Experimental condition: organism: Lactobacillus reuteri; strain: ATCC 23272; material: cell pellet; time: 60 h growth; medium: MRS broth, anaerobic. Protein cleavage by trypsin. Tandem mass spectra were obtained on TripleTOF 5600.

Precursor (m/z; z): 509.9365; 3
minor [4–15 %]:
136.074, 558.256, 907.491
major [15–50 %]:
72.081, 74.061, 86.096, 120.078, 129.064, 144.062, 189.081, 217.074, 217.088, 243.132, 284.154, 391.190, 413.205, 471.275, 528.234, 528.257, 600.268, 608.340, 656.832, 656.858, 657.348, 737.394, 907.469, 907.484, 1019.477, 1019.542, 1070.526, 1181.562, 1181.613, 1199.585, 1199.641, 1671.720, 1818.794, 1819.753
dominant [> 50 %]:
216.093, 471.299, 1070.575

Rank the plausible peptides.
TNIEYGLEHPQVK, very high, 99%

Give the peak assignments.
[(72.081, "V immonium"), (74.061, "y1^2"), (86.096, "L/I immonium"), (136.074, "Y immonium"), (216.093, "b2"), (243.132, "internal-IE"), (471.299, "y4"), (608.340, "y5"), (656.858, "y11^2"), (737.394, "y6"), (907.491, "y8"), (1070.575, "y9"), (1181.613, "y10-18"), (1199.585, "y10")]

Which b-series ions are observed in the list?
b2.

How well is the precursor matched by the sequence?
The theoretical value, m/z 509.9316, yields a relative error of +9.7 ppm.